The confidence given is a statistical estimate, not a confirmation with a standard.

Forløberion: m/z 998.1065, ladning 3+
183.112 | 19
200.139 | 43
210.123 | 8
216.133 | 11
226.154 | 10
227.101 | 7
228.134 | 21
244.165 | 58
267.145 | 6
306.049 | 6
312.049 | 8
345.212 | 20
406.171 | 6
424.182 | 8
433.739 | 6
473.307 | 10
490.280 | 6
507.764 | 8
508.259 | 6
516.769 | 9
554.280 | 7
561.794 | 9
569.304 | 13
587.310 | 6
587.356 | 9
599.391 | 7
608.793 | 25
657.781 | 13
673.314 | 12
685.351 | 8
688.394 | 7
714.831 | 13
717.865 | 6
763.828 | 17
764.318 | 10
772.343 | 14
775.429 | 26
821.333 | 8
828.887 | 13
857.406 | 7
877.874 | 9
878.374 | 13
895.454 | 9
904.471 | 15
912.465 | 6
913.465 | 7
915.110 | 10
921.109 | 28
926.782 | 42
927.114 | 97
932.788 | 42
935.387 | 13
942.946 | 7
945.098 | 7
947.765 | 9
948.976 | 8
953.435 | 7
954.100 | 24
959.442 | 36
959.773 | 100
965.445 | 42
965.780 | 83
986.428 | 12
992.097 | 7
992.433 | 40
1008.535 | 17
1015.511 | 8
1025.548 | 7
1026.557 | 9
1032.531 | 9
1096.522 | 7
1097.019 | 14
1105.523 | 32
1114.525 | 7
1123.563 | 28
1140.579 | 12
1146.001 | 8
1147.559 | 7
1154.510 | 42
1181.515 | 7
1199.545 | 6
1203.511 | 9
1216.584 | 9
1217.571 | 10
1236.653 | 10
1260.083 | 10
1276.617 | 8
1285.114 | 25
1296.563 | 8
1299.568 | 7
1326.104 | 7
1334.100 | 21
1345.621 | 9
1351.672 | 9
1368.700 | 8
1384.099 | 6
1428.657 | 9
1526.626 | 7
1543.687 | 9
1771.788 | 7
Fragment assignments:
244.165: y2
345.212: y3
473.307: y4
587.356: y5
688.394: y6
775.429: y7
904.471: y8
1032.531: y9
516.769: y9(2+)
1147.559: y10
657.781: y11(2+)
228.134: b2
587.310: b6
1140.579: b11
1368.700: b13
226.154: y2-H2O
1015.511: y9-NH3
507.764: y9-H2O(2+)
508.259: y9-NH3(2+)
1216.584: y11-H3PO4
608.793: y11-H3PO4(2+)
1345.621: y12-H3PO4
673.314: y12-H3PO4(2+)
1526.626: y13-H3PO4
763.828: y13-H3PO4(2+)
821.333: y14-H3PO4(2+)
877.874: y15-H3PO4(2+)
935.387: y16-H3PO4(2+)
1334.100: y24-H3PO4(2+)
210.123: b2-H2O
267.145: b3-H2O
569.304: b6-H2O
895.454: b9-NH3
1008.535: b10-NH3
1123.563: b11-NH3
561.794: b11-H2O(2+)
1236.653: b12-NH3
1351.672: b13-NH3
200.139: a2
965.445: precursor-H3PO4(3+)
992.097: precursor-H2O(3+)
992.433: precursor-NH3(3+)
216.133: internal SK
227.101: internal PE
554.280: internal PEVID
764.318: y13-H3PO4(2+) isotope
878.374: y15-H3PO4(2+) isotope
965.780: precursor-H3PO4(3+) isotope
1217.571: y11-H3PO4 isotope
Putative IDs:
1. QVGSSKPEVIDLDT[Phospho]ES[Phospho]DQESTNKTPK (prob. 99%)
Modified residues: phosphorylation on T14 and phosphorylation on S16 | Intensity explained: 49% | Cleavages seen: 14 of 25 | Measured neutral mass: 2991.298 Da | Order taken from the database: Q1-V2, G3-K6, P7-D11, L12-D13, T14-E15, P25-K26

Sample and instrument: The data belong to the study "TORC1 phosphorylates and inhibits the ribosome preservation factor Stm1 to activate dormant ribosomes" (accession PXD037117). Organisms in this study: Saccharomyces cerevisiae and Homo sapiens. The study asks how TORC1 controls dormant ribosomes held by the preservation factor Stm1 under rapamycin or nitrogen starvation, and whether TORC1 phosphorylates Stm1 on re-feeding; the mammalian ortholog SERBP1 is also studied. Experimental condition: extract: phosphopeptides (Fe(III)-IMAC enrichment). Data were collected on Orbitrap Fusion Lumos.